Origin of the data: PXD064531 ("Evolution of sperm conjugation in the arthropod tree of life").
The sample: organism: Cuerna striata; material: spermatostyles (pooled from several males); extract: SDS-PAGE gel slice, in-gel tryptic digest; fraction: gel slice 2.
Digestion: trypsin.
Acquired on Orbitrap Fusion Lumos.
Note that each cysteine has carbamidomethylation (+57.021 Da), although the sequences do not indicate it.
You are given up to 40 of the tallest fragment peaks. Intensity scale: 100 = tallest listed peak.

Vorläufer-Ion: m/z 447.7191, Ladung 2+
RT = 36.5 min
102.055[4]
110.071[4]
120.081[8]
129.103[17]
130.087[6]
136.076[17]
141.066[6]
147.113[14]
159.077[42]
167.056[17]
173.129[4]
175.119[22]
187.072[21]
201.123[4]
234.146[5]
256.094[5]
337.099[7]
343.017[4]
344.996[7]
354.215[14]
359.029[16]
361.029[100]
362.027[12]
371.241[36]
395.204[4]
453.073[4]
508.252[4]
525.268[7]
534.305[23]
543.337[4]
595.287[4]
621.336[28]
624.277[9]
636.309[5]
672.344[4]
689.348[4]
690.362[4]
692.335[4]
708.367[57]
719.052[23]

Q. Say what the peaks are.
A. 175.119: y1 | 371.241: y3 | 534.305: y4 | 621.336: y5 | 708.367: y6 | 187.072: b2 | 354.215: y3-NH3 | 690.362: y6-H2O | 256.094: b3-H2O | 159.077: a2 | 136.076: Imm-Y

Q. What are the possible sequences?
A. DASSYPVR - very high

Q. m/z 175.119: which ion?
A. m/z 175.119 is labelled y1, which refers to the last residue (R), charge 1+.